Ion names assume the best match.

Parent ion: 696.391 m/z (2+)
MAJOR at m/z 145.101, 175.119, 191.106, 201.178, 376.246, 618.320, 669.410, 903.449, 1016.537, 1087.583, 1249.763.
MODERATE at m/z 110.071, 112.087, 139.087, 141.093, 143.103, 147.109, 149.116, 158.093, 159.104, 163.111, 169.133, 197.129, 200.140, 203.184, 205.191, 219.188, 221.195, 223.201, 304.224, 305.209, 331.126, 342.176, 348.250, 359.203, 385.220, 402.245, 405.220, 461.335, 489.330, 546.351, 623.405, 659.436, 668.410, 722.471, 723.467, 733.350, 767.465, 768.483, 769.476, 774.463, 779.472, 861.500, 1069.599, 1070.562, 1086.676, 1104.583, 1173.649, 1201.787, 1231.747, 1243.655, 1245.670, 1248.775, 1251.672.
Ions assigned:
ion	m/z
imm. R-NH3	112.09
y1-NH3	158.09
y1	175.12
int. SEN	331.13
a1	348.25
b1	376.25
y3-NH3	385.22
y3	402.25
a2	461.34
b2	489.33
b3	546.35
y5	618.32
b4	659.44
y6	733.35
b5	774.46
b6	861.50
y8	903.45
y9	1016.54
b8	1104.58
Best hit: (itraq8)-ALGLDSENIR
Certainty: 99%
Theoretical neutral mass: 1390.7723 Da
Explained intensity: 34%
Bonds covered: 9 of 9
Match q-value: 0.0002
Residues the ladder does not order: none

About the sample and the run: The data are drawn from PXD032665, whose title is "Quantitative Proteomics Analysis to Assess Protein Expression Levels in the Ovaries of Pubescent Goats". Source organism: Capra hircus. Recorded for this sample: strain: Anhui white goat; material: ovary; itraq mix: prepubertal and pubertal ovaries. Digestion of the proteins employed trypsin. Analysis was carried out on Q Exactive HF.